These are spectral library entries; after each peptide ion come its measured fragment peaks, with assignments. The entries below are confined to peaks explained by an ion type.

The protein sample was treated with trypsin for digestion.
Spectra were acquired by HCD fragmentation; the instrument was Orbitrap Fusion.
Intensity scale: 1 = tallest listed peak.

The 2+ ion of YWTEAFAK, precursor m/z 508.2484
120.081   0.18 <imm. F> / 129.102   0.18 <y1-H2O> / 130.086   0.08 <y1-NH3> / 136.076   1.00 <imm. Y> / 147.113   0.15 <y1> /
159.092   0.24 <imm. W> / 191.117   0.02 <int. AF-CO> / 200.140   0.03 <y2-H2O> / 201.123   0.03 <y2-NH3> / 203.102   0.03 <int. TE-CO> /
218.150   0.20 <y2> / 219.113   0.07 <int. AF> / 231.097   0.12 <int. TE> / 284.124   0.04 <int. TEA-H2O> / 302.135   0.32 <int. TEA> /
322.155   0.38 <a2> / 350.150   0.09 <b2> / 365.219   0.19 <y3> / 436.257   0.24 <y4> / 449.203   0.07 <int. TEAF> /
565.299   0.07 <y5> / 648.334   0.03 <y6-H2O> / 666.347   0.50 <y6> / 834.422   0.02 <y7-H2O> / 852.426   0.10 <y7>
Certainty: 99%

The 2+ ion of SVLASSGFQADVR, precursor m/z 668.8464
120.081   0.05 <imm. F> / 157.134   0.13 <int. LA-CO> / 159.076   0.04 <int. AS> / 159.113   0.75 <a2> / 175.119   0.16 <y1> /
185.128   0.13 <int. LA> / 187.108   0.70 <b2> / 254.150   0.03 <int. LAS-H2O> / 272.160   0.05 <int. LAS> / 274.187   0.76 <y2> /
282.181   0.05 <b3-H2O> / 300.192   0.41 <b3> / 371.230   0.05 <b4> / 389.213   0.04 <y3> / 460.251   0.07 <y4> /
566.792   0.04 <y11-H2O(2+)> / 571.287   0.03 <y5-NH3> / 588.310   0.13 <y5> / 735.378   0.28 <y6> / 792.399   0.46 <y7> /
879.431   0.45 <y8> / 949.440   0.03 <y9-NH3> / 966.463   1.00 <y9> / 1019.487   0.06 <y10-H2O> / 1037.500   0.75 <y10> /
1150.583   0.33 <y11>
Certainty: 99%